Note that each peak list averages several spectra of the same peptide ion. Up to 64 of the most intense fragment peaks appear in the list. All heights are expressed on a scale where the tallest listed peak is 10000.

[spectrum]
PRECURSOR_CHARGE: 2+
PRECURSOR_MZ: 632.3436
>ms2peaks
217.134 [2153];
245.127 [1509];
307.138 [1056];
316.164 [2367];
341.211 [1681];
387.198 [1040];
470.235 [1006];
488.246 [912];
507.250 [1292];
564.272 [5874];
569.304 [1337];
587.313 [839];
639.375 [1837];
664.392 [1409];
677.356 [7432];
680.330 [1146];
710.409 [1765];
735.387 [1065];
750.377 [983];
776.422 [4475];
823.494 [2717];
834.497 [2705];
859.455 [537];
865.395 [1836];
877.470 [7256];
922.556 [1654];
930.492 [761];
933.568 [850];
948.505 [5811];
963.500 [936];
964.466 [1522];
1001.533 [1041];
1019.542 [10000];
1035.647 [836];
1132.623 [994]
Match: MLAATVLGSLC(cam)K
ID confidence: firm, 99%
Molecular formula: C54H98N14O16S2
Order taken from the database: S9-L10, C11-K12
Annotated peaks: 307.138 -> y(2) +C(cam)K, 507.250 -> y(4) +SL, 564.272 -> y(5) +G, 677.356 -> y(6) +L, 776.422 -> y(7) +V, 877.470 -> y(8) +T, 948.505 -> y(9) +A, 1019.542 -> y(10) +A, 1132.623 -> y(11) +L, 245.127 -> b(2) +ML, 316.164 -> b(3) +A, 387.198 -> b(4) +A, 488.246 -> b(5) +T, 587.313 -> b(6) +V, 859.455 -> y(8)-18, 930.492 -> y(9)-18, 1001.533 -> y(10)-18, 470.235 -> b(5)-18, 569.304 -> b(6)-18, 217.134 -> a(2)

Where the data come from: Species sampled: Zea mays. Note that fragmentation was by CID.